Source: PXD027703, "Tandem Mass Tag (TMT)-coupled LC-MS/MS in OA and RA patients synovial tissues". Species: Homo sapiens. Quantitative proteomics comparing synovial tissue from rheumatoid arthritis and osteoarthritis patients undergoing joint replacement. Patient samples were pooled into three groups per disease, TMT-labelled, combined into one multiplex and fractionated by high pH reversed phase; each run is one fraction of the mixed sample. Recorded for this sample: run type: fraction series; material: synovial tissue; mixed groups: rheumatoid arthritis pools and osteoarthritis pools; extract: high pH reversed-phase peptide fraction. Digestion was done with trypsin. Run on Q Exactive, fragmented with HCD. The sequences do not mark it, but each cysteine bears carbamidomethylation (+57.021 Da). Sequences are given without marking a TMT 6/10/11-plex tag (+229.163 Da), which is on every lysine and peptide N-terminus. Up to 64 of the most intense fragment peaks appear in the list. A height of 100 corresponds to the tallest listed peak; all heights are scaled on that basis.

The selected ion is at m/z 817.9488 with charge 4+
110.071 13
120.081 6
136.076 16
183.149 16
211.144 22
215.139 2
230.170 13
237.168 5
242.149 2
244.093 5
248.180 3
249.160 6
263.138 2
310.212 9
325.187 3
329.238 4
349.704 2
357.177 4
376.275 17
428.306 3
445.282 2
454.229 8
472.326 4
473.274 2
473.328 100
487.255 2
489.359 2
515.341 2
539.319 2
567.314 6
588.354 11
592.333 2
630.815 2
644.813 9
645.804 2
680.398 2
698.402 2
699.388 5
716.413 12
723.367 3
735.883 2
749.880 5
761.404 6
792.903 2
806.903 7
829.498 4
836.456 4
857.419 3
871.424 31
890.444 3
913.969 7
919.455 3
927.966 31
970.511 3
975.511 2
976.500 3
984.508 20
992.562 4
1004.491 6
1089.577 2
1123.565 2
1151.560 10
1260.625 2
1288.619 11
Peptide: VVSMDENFHPLNELIPLVYIQDPK 99%
PTMs: only the fixed ones
Elemental formula: C145[13C]8H240N32[15N]2O42S
Monoisotopic mass: 3267.7619 Da
Mass error: +1.3 ppm
Share of listed intensity explained: 89%
Cleavages seen: 20 of 23
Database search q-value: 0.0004
From protein: Alpha-2-macroglobulin (A2M, P01023)
Taxon: Homo sapiens
Measured neutral mass: 3267.766 Da
Peaks accounted for: 376.28 = y1+; 473.33 = y2+; 237.17 = y2++; 588.35 = y3+; 716.41 = y4+; 829.50 = y5+; 992.56 = y6+; 329.24 = b1+; 428.31 = b2+; 515.34 = b3+; 761.40 = b5+; 890.44 = b6+; 1004.49 = b7+; 1151.56 = b8+; 1288.62 = b9+; 644.81 = b9++; 749.88 = b11++; 806.90 = b12++; 871.42 = b13++; 927.97 = b14++; 984.51 = b15++; 1089.58 = b17++; 698.40 = y4-H2O+; 699.39 = y4-NH3+; 349.70 = y4-H2O++; 919.46 = b14-NH3++; 975.51 = b15-H2O++; 976.50 = a7+; 1123.57 = a8+; 1260.63 = a9+; 183.15 = internal-PL-CO; 211.14 = internal-PL; 242.15 = internal-IQ; 244.09 = internal-EN; 263.14 = internal-VY; 310.21 = internal-PLV; 325.19 = internal-PLN; 357.18 = internal-LNE; 454.23 = internal-PLNE; 473.27 = internal-PLVY; 567.31 = internal-PLNEL; 680.40 = internal-PLNELI; 110.07 = immonium H; 120.08 = immonium F; 136.08 = immonium Y; 230.17 = whole tag